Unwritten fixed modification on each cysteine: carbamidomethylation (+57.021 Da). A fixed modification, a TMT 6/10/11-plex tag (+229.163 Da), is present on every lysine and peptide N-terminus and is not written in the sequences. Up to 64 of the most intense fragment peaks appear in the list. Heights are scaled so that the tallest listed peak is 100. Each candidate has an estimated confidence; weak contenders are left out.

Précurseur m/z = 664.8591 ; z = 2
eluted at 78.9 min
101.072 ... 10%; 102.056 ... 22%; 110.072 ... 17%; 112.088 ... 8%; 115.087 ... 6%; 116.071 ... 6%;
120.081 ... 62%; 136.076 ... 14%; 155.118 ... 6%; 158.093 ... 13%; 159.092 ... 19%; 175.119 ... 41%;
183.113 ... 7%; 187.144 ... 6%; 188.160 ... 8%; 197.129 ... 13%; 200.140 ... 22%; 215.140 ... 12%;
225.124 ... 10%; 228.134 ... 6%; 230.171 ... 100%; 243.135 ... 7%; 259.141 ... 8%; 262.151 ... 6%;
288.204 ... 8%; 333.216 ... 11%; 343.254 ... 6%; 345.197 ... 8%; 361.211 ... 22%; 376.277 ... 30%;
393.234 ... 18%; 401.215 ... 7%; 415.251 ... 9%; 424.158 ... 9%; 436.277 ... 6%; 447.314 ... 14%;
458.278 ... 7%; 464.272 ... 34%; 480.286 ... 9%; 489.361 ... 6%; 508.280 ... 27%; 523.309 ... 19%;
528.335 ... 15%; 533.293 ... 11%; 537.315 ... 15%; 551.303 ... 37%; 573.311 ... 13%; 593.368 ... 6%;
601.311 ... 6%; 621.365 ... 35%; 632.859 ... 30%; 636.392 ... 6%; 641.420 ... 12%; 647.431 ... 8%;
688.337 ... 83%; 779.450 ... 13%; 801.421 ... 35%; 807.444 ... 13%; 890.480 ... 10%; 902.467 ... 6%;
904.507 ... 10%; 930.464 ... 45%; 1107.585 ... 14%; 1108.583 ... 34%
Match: MFLWM[Oxidation]VTR (firm)
PTMs: oxidation on M5
Calculated mass: 1327.6984 Da
Error: +4.0 ppm
Bond coverage: 5 of 7
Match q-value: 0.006
Neutral mass: 1327.704 Da
Stretches of unproven order: M5-T7
Explained peaks: 230.171: whole tag; 120.081: F immonium; 175.119: y1; 621.365: b3; 632.859: precursor-64^2; 508.280: b2; 361.211: b1; 159.092: W immonium; 158.093: y1-17; 807.444: b4; 779.450: a4; 333.216: a1; 904.507: y7-64; 890.480: b5-64; 480.286: a2; 259.141: y2-17; 112.088: R-17 immonium; 593.368: a3

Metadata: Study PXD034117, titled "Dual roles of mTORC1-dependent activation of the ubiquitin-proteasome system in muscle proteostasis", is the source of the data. The material is from Mus musculus. Cleavage enzyme: trypsin. Which instrument? Q Exactive HF.